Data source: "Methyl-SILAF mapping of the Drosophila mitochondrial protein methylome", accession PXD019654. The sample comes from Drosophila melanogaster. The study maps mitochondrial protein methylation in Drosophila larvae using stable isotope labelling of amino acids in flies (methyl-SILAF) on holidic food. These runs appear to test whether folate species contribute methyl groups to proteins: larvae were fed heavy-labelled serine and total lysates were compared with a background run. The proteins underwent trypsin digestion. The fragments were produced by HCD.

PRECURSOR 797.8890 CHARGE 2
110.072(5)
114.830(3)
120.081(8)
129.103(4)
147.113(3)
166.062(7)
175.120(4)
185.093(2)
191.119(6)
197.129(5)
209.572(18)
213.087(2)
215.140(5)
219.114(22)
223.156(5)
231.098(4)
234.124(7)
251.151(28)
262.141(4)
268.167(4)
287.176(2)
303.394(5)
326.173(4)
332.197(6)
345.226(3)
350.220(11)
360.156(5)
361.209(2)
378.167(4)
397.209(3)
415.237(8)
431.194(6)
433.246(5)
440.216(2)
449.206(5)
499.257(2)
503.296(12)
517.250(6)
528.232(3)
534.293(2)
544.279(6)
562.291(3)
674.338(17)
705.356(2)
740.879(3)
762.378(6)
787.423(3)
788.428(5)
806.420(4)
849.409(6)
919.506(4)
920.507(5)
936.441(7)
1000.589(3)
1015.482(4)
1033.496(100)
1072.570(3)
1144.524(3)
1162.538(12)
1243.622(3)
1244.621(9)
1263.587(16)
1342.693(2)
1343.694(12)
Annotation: immonium F (120.081), y1 (175.120), int(PS) (185.093), a2 (191.119), int(LT-H2O) (197.129), int(TE-H2O) (213.087), int(LT) (215.140), b2 (219.114), int(TE) (231.098), b3 (332.197), b4-H2O (415.237), b4 (433.246), y5 (503.296), y11++ (517.250), a5 (534.293), b5-H2O (544.279), b5 (562.291), y7 (705.356), y8 (762.378), y9 (849.409), y10 (936.441), y11-H2O (1015.482), y11 (1033.496), y12-H2O (1144.524), y12 (1162.538), y13 (1263.587)
Peptide candidates:
#1 FALTEPSSGSDAGSIR - confident
Modified residues: none
Molecular formula: C67H107N19O26
Calculated monoisotopic mass: 1593.7635 Da
Error: -0.0 ppm
Neutral mass: 1593.763 Da
Termini: one end was not made by the enzyme